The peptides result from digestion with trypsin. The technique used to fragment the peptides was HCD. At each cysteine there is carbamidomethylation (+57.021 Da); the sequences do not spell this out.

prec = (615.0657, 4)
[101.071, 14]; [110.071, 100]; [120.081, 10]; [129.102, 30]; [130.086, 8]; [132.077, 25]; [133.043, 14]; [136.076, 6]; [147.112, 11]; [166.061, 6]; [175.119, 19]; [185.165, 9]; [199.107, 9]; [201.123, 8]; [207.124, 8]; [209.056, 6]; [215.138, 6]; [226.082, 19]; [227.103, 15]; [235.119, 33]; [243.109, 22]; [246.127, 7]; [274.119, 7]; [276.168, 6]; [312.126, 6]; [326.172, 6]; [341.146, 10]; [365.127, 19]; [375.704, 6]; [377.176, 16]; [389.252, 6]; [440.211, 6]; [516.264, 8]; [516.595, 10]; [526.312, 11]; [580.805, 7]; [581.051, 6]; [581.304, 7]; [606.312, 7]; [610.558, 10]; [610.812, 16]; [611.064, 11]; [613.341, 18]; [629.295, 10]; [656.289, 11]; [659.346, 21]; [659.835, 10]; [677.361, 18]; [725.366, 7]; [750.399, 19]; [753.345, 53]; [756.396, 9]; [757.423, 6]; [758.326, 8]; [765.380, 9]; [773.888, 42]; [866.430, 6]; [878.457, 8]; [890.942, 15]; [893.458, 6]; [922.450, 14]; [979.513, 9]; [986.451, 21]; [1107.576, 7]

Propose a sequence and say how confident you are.
HPEVTLPHPDQVQTQHSHLTR
Match probability: 0.99

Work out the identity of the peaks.
immonium Q at 101.071 | immonium H at 110.071 | y1 at 175.119 | internal PE-CO at 199.107 | internal VT at 201.123 | a2 at 207.124 | internal TL at 215.138 | internal PE at 227.103 | b2 at 235.119 | y2 at 276.168 | internal PEV at 326.172 | internal PDQ at 341.146 | y6++ at 375.704 | y3 at 389.252 | internal PDQV at 440.211 | y13+++ at 516.264 | y13+++ iso1 at 516.595 | y4 at 526.312 | y20++++ at 580.805 | y20++++ iso1 at 581.051 | y20++++ iso2 at 581.304 | p-H2O++++ at 610.558 | p-NH3++++ at 610.812 | p-NH3++++ iso1 at 611.064 | y5 at 613.341 | b6-H2O at 659.346 | b6 at 677.361 | y12++ at 725.366 | y6 at 750.399 | b7-H2O at 756.396 | y13-NH3++ at 765.380 | y13++ at 773.888 | y7 at 878.457 | y15++ at 890.942 | b8-H2O at 893.458 | y8 at 979.513 | y9 at 1107.576